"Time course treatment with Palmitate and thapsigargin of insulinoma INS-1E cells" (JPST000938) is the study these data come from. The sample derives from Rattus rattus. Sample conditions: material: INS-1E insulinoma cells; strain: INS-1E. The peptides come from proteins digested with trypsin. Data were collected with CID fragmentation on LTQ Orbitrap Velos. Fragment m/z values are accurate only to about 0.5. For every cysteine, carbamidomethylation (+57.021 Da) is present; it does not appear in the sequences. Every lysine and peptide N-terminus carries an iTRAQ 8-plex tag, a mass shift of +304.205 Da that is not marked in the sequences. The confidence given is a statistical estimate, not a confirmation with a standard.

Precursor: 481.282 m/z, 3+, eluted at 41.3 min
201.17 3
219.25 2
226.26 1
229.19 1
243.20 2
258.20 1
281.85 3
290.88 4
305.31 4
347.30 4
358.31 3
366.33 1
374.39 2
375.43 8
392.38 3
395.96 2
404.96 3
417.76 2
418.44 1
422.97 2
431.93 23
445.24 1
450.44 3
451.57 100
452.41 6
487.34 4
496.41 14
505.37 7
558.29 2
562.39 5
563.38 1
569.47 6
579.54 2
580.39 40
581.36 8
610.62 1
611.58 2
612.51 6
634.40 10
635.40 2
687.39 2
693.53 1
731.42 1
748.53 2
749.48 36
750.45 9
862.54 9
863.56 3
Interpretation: SLEDLEK
Estimated confidence: 50%
Could also be: SIEDIEK (confidence 50%)
The sequence fits with Ile and with Leu.
Precursor neutral mass: 1440.824 Da
Annotation for the first candidate: y2(2+) (290.88); y3(2+) (347.30); b4(2+) (375.43); b1 (392.38); y4(2+) (404.96); b5(2+) (431.93); y1 (451.57); y1 13C (452.41); b6(2+) (496.41); b2 (505.37); y2-H2O (562.39); y2-H2O 13C (563.38); y2 (580.39); y2 13C (581.36); b3 (634.40); b3 13C (635.40); b4 (749.48); b4 13C (750.45); b5 (862.54); b5 13C (863.56)